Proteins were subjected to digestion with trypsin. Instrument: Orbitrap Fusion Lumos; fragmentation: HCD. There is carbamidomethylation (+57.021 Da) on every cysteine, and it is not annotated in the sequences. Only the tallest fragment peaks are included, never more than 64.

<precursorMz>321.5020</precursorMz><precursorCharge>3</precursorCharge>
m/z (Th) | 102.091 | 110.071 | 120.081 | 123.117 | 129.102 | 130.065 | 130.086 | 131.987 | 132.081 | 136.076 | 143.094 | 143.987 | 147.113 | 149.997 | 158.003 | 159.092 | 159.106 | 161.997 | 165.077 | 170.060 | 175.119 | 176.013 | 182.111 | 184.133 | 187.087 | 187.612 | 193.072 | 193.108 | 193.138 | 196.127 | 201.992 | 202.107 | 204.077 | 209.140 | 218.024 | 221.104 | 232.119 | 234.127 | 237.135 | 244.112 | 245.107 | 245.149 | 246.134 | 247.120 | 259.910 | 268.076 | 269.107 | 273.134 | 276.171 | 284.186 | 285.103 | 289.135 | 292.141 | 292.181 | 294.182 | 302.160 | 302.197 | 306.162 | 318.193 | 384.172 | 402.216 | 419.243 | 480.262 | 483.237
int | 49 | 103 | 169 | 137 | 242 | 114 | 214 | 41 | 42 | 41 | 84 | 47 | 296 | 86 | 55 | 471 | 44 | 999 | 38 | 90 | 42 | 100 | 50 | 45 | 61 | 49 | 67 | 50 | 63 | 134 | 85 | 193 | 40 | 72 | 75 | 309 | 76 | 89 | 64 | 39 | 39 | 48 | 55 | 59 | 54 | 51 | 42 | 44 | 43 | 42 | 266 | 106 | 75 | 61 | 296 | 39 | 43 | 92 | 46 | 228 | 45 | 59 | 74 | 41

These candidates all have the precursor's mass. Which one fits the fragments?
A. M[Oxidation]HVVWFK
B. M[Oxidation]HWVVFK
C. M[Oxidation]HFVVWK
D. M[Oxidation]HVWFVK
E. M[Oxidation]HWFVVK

M[Oxidation]HVVWFK, listed as A. Counting the matched b and y ions gives 6 for A, 3 for B, 2 for C, 3 for D and 2 for E.

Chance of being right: 99%
Matched peaks:
110.07 Imm-H
120.08 Imm-F
129.10 y(1)-18
130.09 y(1)-17
147.11 y(1)
159.09 Imm-W
221.10 b(2)-64
232.12 y(3)-17(2+)
276.17 y(2)-18
285.10 b(2)
294.18 y(2)
384.17 b(3)
419.24 b(4)-64
480.26 y(3)
483.24 b(4)